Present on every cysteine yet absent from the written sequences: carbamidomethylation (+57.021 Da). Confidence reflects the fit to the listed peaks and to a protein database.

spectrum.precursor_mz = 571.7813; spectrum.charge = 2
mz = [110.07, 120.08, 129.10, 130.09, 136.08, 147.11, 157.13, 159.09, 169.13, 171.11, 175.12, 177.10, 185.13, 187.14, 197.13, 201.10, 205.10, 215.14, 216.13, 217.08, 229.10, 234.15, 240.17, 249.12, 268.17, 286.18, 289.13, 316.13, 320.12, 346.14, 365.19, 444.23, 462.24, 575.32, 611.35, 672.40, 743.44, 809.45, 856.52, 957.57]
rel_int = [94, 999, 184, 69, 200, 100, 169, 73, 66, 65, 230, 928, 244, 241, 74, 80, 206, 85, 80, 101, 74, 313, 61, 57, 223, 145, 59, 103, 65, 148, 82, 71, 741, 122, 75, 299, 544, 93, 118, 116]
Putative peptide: GFDTFLPMSK - confident, 99%
Chemical formula: C53H79N11O15S
Theoretical neutral mass: 1141.5478 Da
Error: +0.2 ppm
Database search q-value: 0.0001
Source protein: 2-keto-4-pentenoate hydratase (NCU03283, V5IR23)
Species: Neurospora crassa
Precursor neutral mass: 1141.548 Da
Fragment assignments:
m/z 120.08: immonium F
m/z 129.10: y1-18
m/z 130.09: y1-17
m/z 147.11: y1
m/z 177.10: a2
m/z 201.10: internal PM-28
m/z 205.10: b2
m/z 216.13: y2-18
m/z 217.08: internal DT
m/z 229.10: internal PM
m/z 234.15: y2
m/z 249.12: internal TF
m/z 316.13: internal PMS
m/z 320.12: b3
m/z 365.19: y3
m/z 444.23: y4-18
m/z 462.24: y4
m/z 575.32: y5

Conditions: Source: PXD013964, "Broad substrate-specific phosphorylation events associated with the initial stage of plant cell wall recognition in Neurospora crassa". Sampled organism(s): Neurospora crassa. Experimental condition: strain: FGSC 2489; genotype: wild type; medium: Vogel's salts, pre-grown on 2% sucrose; treatment: glucomannodextrins; dose: 2 mM; time: 2 minute. Proteins were digested with trypsin. The mass spectrometer was Q Exactive.